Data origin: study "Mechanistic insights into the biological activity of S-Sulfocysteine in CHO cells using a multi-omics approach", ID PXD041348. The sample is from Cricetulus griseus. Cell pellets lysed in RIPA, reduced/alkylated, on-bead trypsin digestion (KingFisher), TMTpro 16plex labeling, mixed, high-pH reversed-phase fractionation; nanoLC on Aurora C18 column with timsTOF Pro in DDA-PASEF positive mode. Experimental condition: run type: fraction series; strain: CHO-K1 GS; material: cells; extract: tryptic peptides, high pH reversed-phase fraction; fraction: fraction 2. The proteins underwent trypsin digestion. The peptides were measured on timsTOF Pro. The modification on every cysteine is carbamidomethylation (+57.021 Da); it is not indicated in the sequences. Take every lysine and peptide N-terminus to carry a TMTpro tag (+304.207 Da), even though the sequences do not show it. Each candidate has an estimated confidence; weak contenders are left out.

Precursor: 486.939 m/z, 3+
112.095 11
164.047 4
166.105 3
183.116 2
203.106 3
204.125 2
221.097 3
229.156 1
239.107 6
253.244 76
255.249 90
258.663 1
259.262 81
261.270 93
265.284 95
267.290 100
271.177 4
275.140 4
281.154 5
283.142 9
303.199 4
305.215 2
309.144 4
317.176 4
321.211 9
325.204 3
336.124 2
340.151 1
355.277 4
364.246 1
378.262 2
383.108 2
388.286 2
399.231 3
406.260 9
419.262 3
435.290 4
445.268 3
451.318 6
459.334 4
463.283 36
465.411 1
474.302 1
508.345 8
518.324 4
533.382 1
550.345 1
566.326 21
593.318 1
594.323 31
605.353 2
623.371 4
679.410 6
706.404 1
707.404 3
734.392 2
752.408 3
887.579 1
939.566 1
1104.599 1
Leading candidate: TGMLEDGK [near certain]
Mods: only the fixed ones
Elemental formula: C50[13C]14H109N11[15N]4O20S
Matched intensity: 18%
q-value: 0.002
Termini: one end was not made by the enzyme
Order not shown by the fragments: none
Fragment ions:
- 305.215: intact tag
- 378.262: a1+
- 406.260: b1+
- 435.290: a2+
- 445.268: b2-H2O+
- 451.318: y1+
- 463.283: b2+
- 508.345: y2+
- 566.326: a3+
- 594.323: b3+
- 605.353: y3-H2O+
- 623.371: y3+
- 679.410: a4+
- 707.404: b4+
- 734.392: y4-H2O+
- 752.408: y4+